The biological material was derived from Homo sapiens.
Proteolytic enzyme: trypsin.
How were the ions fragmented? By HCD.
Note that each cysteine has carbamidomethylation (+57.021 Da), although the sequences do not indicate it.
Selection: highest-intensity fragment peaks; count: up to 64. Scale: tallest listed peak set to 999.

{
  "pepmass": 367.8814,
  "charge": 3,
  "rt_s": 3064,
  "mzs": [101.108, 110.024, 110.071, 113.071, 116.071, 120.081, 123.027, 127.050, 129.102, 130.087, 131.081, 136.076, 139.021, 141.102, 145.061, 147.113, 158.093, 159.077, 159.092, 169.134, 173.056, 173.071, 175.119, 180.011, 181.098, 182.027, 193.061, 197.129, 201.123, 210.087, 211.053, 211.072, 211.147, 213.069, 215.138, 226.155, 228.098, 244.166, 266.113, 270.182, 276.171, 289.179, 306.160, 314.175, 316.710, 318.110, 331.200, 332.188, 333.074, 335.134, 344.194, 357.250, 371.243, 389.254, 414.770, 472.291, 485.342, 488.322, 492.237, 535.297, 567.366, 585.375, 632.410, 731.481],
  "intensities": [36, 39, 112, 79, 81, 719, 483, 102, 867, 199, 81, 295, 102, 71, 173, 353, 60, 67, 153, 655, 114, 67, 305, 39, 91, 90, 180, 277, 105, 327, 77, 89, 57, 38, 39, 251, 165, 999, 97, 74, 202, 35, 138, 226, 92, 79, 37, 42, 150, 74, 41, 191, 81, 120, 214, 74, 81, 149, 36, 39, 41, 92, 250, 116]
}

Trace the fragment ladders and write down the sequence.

A precursor at m/z 367.8814 with charge 3+ means a neutral mass of 1100.622 Da.

y ladder, read from the C-terminal end, beginning with water plus a proton (19.018):
y1 147.113: +128.095 = K
y2 244.166: +97.053 = P
y3 357.250: +113.084 = L/I
y4 485.342: +128.092 = K
y5 632.410: +147.068 = F
y6 731.481: +99.071 = V
Delta (MH+ - last y): 370.15 = a stretch of undetermined residues

Reading, N- to C-terminus: {370.15}VFKLPK (unresolved stretches are given as masses). Any L could be I.

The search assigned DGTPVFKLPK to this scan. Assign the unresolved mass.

Gap 370.15 -> DGTP (370.149)
Calculated mass 1100.623 Da; observed 1100.622 Da.

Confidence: 99%
Explained peaks:
| m/z | ion |
|---|---|
| 101.108 | imm K |
| 120.081 | imm F |
| 129.102 | y(1)-H2O |
| 130.087 | y(1)-NH3 |
| 145.061 | a(2) |
| 147.113 | y(1) |
| 173.056 | b(2) |
| 226.155 | y(2)-H2O |
| 244.166 | y(2) |
| 316.710 | y(5)^2+ |
| 344.194 | int PVF |
| 357.250 | y(3) |
| 389.254 | int FKL |
| 414.770 | y(7)^2+ |
| 472.291 | int PVFK |
| 485.342 | y(4) |
| 488.322 | int VFKL |
| 585.375 | int PVFKL |
| 632.410 | y(5) |
| 731.481 | y(6) |